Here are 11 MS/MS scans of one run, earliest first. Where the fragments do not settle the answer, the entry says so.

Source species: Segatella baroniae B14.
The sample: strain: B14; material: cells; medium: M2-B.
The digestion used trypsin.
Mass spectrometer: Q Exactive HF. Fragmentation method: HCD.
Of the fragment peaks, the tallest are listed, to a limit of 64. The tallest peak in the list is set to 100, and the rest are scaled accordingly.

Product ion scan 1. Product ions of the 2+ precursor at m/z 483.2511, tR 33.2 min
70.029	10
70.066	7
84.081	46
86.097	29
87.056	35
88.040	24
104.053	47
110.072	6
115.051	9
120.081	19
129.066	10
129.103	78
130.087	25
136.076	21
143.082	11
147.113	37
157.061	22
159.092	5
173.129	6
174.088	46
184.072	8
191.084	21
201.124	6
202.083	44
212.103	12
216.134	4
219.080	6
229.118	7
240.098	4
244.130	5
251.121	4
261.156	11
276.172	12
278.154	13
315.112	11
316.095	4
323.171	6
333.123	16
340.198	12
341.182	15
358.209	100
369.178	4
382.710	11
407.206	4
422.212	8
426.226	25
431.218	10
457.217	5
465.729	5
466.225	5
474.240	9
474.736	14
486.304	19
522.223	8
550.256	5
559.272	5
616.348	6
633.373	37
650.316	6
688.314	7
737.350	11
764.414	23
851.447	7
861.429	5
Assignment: NSMFKPNK
Posterior probability: 0.90
Next best: none in contention
Modified residues: none
Molecular formula: C42H68N12O12S
Explained intensity: 74%
Backbone bonds with an ion: 7 of 7
From protein: Putative RagA protein (PBR_0001, D8DXH1)
Order not shown by the fragments: none
What each peak is:
70.07  immonium P
84.08  immonium K-NH3
87.06  a1
104.05  immonium M
120.08  immonium F
129.10  y1-H2O
130.09  y1-NH3
147.11  y1
174.09  a2
184.07  b2-H2O
191.08  internal-SM-CO
202.08  b2
212.10  internal-PN
219.08  internal-SM
244.13  y2-NH3
261.16  y2
276.17  internal-FK
315.11  b3-H2O
316.10  b3-NH3
333.12  b3
340.20  y3-H2O
341.18  y3-NH3
358.21  y3
382.71  y6^2
426.23  y7^2
474.24  parent-H2O^2
474.74  parent-NH3^2
486.30  y4
616.35  y5-NH3
633.37  y5
688.31  b6-NH3
764.41  y6
851.45  y7

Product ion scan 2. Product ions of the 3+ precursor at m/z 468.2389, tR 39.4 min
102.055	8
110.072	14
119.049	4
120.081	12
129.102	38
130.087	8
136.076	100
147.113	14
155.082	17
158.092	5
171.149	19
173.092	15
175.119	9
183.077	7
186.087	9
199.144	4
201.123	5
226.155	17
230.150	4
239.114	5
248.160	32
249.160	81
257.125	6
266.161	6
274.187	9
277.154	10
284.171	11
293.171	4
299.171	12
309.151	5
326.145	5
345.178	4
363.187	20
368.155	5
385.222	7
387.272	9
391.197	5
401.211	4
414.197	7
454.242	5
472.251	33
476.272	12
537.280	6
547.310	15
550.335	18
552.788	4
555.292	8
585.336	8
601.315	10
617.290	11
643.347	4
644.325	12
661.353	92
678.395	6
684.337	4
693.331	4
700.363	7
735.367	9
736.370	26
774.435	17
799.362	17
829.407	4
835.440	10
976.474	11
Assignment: EAPKFEDLSTHK via the M+1 peak
Posterior probability: 0.99
Next best: none in contention
Modified residues: none
Molecular formula: C62H96N16O21
Explained intensity: 30%
Backbone bonds with an ion: 10 of 11
From protein: ATP synthase subunit beta (atpD, D8DW44)
Order not shown by the fragments: E1-A2
What each peak is:
102.06  a1
110.07  immonium H
120.08  immonium F
129.10  y1-H2O
130.09  y1-NH3
147.11  y1
173.09  a2
183.08  b2-H2O
266.16  y2-H2O
284.17  y2
293.17  y5^2
326.15  internal-STH
385.22  y3
401.21  y10^3
454.24  y4-H2O
472.25  y4
552.79  y9^2
555.29  b5-H2O
585.34  y5
601.32  y10^2
617.29  internal-PKFED
684.34  b6-H2O
700.36  y6
799.36  b7-H2O
829.41  y7
976.47  y8

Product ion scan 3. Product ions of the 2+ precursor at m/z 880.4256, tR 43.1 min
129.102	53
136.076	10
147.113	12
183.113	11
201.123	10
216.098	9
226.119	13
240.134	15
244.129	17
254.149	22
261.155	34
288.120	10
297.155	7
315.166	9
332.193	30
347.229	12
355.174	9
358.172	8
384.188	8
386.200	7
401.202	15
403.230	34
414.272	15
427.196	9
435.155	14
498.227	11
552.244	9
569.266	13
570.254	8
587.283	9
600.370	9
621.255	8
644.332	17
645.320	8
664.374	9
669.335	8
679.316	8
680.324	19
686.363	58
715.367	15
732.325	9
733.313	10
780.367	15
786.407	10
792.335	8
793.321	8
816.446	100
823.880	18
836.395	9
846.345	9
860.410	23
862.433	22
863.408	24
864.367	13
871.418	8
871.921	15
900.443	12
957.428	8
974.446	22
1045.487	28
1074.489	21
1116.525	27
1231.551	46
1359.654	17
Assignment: ISAEKDAANC[Propionamide]PWAANK
Posterior probability: 0.90
Next best: none in contention
Modified residues: propionamide on C10
Molecular formula: C75H118N22O25S
Explained intensity: 62%
Backbone bonds with an ion: 13 of 15
From protein: Glyceraldehyde-3-phosphate dehydrogenase (gap, D8DZJ1)
Order not shown by the fragments: A3-E4, P11-W12
What each peak is:
129.10  y1-H2O
147.11  y1
183.11  b2-H2O
201.12  b2
244.13  y2-NH3
254.15  b3-H2O
261.16  y2
288.12  internal-SAE
315.17  y3-NH3
332.19  y3
355.17  internal-PWA
386.20  y4-NH3
401.20  b4
403.23  y4
644.33  b6
669.34  y6-NH3
679.32  b12^2
680.32  y12^2
686.36  y6
715.37  b7
780.37  y14^2
786.41  b8
823.88  y15^2
860.41  y7
871.42  parent-H2O^2
871.92  parent-NH3^2
900.44  b9
957.43  y8-NH3
974.45  y8
1045.49  y9
1074.49  b10
1116.53  y10
1231.55  y11
1359.65  y12

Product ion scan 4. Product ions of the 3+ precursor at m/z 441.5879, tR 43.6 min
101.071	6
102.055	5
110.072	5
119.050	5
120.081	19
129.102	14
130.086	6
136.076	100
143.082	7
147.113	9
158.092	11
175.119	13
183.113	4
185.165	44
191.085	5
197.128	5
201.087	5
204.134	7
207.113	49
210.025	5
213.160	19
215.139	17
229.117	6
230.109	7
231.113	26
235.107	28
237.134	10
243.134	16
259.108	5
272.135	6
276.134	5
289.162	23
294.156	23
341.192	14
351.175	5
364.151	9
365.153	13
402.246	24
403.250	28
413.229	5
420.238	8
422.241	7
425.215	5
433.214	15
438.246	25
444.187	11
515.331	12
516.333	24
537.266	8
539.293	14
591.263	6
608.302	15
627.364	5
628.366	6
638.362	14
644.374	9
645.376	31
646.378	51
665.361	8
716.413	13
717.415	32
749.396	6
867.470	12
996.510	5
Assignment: IVLETQVTPHGK via the M+1 peak
Posterior probability: 0.99
Next best: none in contention
Modified residues: none
Molecular formula: C59H100N16O18
Explained intensity: 22%
Backbone bonds with an ion: 9 of 11
From protein: Xylosidase/arabinosidase (PBR_0307, D8E082)
Order not shown by the fragments: I1-V2, T5-Q6
What each peak is:
101.07  immonium Q
102.06  immonium E
110.07  immonium H
129.10  y1-H2O
130.09  y1-NH3
147.11  y1
185.17  a2
204.13  y2
213.16  b2
341.19  y3
420.24  y4-H2O
438.25  y4
539.29  y5
638.36  y6
749.40  y7-NH3
867.47  y8
996.51  y9

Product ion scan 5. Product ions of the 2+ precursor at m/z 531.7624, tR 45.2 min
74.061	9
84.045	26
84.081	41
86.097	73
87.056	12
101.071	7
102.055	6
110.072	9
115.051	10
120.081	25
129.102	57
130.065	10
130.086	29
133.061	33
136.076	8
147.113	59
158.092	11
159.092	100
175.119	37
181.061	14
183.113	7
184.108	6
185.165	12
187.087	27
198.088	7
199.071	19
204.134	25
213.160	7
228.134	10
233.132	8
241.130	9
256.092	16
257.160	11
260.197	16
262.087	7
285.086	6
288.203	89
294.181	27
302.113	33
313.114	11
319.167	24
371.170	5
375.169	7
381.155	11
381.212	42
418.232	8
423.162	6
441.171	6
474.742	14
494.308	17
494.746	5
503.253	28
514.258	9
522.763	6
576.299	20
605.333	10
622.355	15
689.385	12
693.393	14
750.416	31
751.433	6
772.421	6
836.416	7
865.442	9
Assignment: GGT[Dehydrated]DGAQLSFK
Posterior probability: 0.85
Next best: none in contention
Modified residues: dehydration on T3
Molecular formula: C46H71N13O16
Explained intensity: 47%
Backbone bonds with an ion: 9 of 10
From protein: Peptidase T (pepT, D8DUS1)
Order not shown by the fragments: Q7-L8
What each peak is:
84.05  immonium Q-NH3
84.08  immonium K-NH3
86.10  immonium L/I
87.06  a2
101.07  immonium Q
115.05  b2
120.08  immonium F
129.10  y1-H2O
130.09  y1-NH3
147.11  y1
198.09  b3
256.09  internal-GT[Dehydrated]D
294.18  y2
313.11  b4
381.21  y3
423.16  b6-H2O
441.17  b6
474.74  y9^2
503.25  y10^2
522.76  parent-H2O^2
605.33  y5-NH3
622.36  y5
693.39  y6
750.42  y7
865.44  y8

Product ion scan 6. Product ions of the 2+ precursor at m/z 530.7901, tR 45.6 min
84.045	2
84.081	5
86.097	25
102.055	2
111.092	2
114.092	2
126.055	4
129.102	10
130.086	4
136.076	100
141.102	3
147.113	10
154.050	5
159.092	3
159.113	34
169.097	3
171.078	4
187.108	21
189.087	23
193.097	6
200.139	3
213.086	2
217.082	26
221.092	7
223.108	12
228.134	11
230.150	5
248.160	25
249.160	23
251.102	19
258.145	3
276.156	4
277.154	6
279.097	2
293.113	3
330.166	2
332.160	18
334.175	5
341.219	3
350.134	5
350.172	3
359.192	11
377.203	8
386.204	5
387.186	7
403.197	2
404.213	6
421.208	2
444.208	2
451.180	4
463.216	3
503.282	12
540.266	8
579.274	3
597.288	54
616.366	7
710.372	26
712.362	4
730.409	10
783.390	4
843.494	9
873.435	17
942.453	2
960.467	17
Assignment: SELNIVQEK via the M+1 peak
Posterior probability: 0.99
Next best: none in contention
Modified residues: none
Molecular formula: C45H78N12O17
Explained intensity: 27%
Backbone bonds with an ion: 7 of 8
From protein: Uncharacterized protein (PBR_2477, D8DZB7)
Order not shown by the fragments: S1-E2
What each peak is:
84.05  immonium E-H2O
84.08  immonium K-NH3
86.10  immonium L/I
102.06  immonium E
129.10  y1-H2O
130.09  y1-NH3
147.11  y1
189.09  a2
217.08  b2
258.15  y2-H2O
276.16  y2
330.17  b3
341.22  internal-LNI
386.20  y3-H2O
387.19  y3-NH3
404.21  y3
444.21  b4
503.28  y4
540.27  b5-NH3
616.37  y5
730.41  y6
843.49  y7

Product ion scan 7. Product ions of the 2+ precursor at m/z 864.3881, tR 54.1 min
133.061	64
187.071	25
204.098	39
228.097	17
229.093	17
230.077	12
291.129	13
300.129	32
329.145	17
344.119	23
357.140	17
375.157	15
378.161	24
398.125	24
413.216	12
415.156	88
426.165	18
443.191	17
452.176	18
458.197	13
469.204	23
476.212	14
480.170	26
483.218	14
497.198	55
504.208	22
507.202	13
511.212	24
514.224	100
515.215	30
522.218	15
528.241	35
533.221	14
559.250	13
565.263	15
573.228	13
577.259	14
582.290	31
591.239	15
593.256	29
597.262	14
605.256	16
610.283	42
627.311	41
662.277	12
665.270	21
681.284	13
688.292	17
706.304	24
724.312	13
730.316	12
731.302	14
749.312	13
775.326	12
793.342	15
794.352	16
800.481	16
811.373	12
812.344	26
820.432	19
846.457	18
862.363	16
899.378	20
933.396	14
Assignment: VDNNAITTSFGTESSAN
Posterior probability: 0.99
Next best: none in contention
Modified residues: none
Molecular formula: C70H110N20O31
Explained intensity: 47%
Backbone bonds with an ion: 12 of 16
From protein: Putative outer membrane protein (PBR_0630, D8DZM3)
Order not shown by the fragments: V1-N3, G11-T12
What each peak is:
133.06  y1
187.07  y2-NH3
204.10  y2
291.13  y3
300.13  internal-NNA
329.15  b3
344.12  internal-DNN
378.16  y4
413.22  internal-NNAI
415.16  internal-DNNA
426.17  b4-NH3
443.19  b4
497.20  b5-NH3
507.20  y5
514.22  b5
610.28  b6-NH3
627.31  b6
665.27  y7
812.34  y8
899.38  y9

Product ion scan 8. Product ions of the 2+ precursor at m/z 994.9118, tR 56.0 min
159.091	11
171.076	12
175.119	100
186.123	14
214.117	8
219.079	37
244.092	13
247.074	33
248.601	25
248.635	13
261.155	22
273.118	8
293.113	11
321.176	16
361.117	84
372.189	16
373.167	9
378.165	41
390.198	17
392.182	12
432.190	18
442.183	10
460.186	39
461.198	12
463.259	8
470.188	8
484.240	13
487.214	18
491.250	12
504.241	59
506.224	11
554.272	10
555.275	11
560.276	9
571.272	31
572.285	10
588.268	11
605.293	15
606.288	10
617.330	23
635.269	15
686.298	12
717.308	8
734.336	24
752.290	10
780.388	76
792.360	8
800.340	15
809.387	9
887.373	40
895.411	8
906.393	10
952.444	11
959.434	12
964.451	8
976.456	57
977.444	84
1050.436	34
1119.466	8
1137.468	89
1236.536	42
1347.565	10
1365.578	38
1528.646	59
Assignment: DMNVYEVSYSNDSYSSK via the M+1 peak
Posterior probability: 0.99
Next best: none in contention
Modified residues: none
Molecular formula: C84H122N20O34S
Explained intensity: 46%
Backbone bonds with an ion: 13 of 16
From protein: Cephalosporin-C deacetylase (PBR_0355, D8DY06)
Order not shown by the fragments: D1-M2, S15-K17
What each peak is:
186.12  internal-NV-CO
214.12  internal-NV
219.08  a2
247.07  b2
293.11  internal-YE
321.18  y3
361.12  b3
392.18  internal-VYE
432.19  a4
460.19  b4
484.24  y4
491.25  internal-VYEV
506.22  internal-NVYE
571.27  y5
686.30  y6
752.29  b6
800.34  y7
887.37  y8
1050.44  y9
1119.47  y10-H2O
1137.47  y10
1236.54  y11
1347.57  y12-H2O
1365.58  y12
1528.65  y13

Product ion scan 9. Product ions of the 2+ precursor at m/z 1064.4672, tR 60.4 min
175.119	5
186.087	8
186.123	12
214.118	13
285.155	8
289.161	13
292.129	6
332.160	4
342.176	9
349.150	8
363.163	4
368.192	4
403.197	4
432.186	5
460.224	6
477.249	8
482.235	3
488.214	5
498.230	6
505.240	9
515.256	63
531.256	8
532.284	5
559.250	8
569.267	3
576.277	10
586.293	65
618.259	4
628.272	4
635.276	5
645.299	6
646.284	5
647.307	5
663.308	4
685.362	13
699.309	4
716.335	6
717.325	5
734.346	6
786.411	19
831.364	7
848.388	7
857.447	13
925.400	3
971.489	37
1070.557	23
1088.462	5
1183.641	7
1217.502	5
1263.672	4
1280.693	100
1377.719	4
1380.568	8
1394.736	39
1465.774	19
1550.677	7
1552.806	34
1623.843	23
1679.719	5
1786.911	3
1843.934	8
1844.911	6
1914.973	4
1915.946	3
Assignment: GQYVEGLYEYYDDNKDR via the M+1 peak
Posterior probability: 0.99
Next best: none in contention
Modified residues: none
Molecular formula: C94H131N23O34
Explained intensity: 19%
Backbone bonds with an ion: 11 of 16
From protein: Uncharacterized protein (PBR_0146, D8DXW1)
Order not shown by the fragments: G1-Q2, G6-L7, Y11-D12, N14-D16
What each peak is:
175.12  y1
186.09  b2
349.15  b3
515.26  y4-NH3
532.28  y4
559.25  b5-H2O
647.31  y5
831.36  y13-H2O^2
925.40  y7
1088.46  y8
1217.50  y9
1380.57  y10
1550.68  y12
1679.72  y13

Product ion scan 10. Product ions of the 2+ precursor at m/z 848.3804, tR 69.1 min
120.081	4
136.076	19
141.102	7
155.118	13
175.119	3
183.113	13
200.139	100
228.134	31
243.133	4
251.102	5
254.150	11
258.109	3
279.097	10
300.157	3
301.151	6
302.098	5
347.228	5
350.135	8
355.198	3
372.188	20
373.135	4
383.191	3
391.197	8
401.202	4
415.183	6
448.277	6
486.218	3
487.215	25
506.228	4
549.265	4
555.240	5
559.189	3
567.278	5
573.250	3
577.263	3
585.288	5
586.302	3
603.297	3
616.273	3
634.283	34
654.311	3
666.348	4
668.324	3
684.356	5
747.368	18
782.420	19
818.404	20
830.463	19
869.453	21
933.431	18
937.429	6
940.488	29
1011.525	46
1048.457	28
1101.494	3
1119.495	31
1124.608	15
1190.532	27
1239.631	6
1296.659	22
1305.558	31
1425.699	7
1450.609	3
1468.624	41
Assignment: NIYDAADDALFDAN[Ammonia-loss]GK
Posterior probability: 0.75
Next best: none in contention
What each peak is:
120.08  immonium F
136.08  immonium Y
200.14  a2
228.13  b2
251.10  internal-YD-CO
258.11  internal-DAA
279.10  internal-YD
300.16  internal-DAL
301.15  y3
302.10  internal-ADD
350.14  internal-YDA
372.19  y4
373.14  internal-DAAD
391.20  b3
415.18  internal-DDAL
487.22  y5
506.23  b4
549.27  a5
577.26  b5
616.27  y6-H2O
634.28  y6
747.37  y7
818.40  y8
933.43  y9
1048.46  y10
1101.49  y11-H2O
1119.50  y11
1190.53  y12
1305.56  y13
1450.61  y14-H2O
1468.62  y14

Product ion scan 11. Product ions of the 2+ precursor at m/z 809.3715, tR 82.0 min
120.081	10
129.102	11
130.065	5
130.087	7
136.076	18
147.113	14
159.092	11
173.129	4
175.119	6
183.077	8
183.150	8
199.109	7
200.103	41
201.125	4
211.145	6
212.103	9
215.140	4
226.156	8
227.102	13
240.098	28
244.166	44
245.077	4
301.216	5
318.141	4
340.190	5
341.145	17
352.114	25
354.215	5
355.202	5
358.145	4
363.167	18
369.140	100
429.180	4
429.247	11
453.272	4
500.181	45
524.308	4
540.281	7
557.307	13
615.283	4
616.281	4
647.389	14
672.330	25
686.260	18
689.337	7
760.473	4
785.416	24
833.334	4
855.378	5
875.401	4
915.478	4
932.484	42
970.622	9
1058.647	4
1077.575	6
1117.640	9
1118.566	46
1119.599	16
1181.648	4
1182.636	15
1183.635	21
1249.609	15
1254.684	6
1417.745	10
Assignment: [Formyl]-NPEMWFLDQGQPK
Posterior probability: 0.90
Next best: none in contention
Modified residues: formylation on the N-terminus
Molecular formula: C73H104N18O22S
Explained intensity: 66%
Backbone bonds with an ion: 10 of 12
From protein: Exo-1,4-beta glucosidase (PBR_0352, D8DY03)
Order not shown by the fragments: N1-P2, G10-Q11
What each peak is:
120.08  immonium F
129.10  y1-H2O
130.09  y1-NH3
147.11  y1
159.09  immonium W
199.11  internal-PE-CO
212.10  a2
226.16  y2-H2O
227.10  internal-PE
240.10  b2
244.17  y2
341.15  a3
352.11  b3-NH3
354.22  y3-H2O
355.20  y3-NH3
358.15  internal-PEM
369.14  b3
429.25  y4
500.18  b4
540.28  y5-NH3
557.31  y5
672.33  y6
686.26  b5
785.42  y7
833.33  b6
932.48  y8
1118.57  y9
1249.61  y10